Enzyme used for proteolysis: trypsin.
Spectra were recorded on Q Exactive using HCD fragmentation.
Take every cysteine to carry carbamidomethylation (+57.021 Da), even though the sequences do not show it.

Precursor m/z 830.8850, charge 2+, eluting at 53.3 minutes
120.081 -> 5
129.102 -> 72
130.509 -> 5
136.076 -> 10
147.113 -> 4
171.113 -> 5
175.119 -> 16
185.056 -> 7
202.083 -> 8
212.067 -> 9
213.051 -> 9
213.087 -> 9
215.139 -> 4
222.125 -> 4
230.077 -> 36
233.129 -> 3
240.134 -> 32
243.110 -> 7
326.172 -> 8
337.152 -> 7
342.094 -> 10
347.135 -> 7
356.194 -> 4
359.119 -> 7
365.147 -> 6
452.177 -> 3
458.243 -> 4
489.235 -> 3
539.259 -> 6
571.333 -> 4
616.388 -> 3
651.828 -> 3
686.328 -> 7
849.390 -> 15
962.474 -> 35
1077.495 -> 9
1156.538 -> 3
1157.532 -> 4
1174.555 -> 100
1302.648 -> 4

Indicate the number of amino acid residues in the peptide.
13 residues.

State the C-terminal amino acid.
Arginine, i.e. R.

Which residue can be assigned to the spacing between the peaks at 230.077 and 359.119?
Between the peaks lies a gap of 129.042, matching glutamate (E), for which the residue mass is 129.043.

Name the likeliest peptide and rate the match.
{"DNEKPDIYFSNYR": 0.99}

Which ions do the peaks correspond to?
120.081 is Imm-F, 136.076 is Imm-Y, 175.119 is y1, 202.083 is a2, 212.067 is b2-H2O, 213.051 is b2-NH3, 213.087 is int PD, 230.077 is b2, 326.172 is int PDI, 342.094 is b3-NH3, 347.135 is int SNY-H2O, 359.119 is b3, 365.147 is int SNY, 489.235 is int PDIY, 539.259 is y4, 651.828 is y10^2, 686.328 is y5, 849.390 is y6, 962.474 is y7, 1077.495 is y8, 1156.538 is y9-H2O, 1157.532 is y9-NH3, 1174.555 is y9, 1302.648 is y10

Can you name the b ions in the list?
b2 and b3.

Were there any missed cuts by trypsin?
The peptide contains none.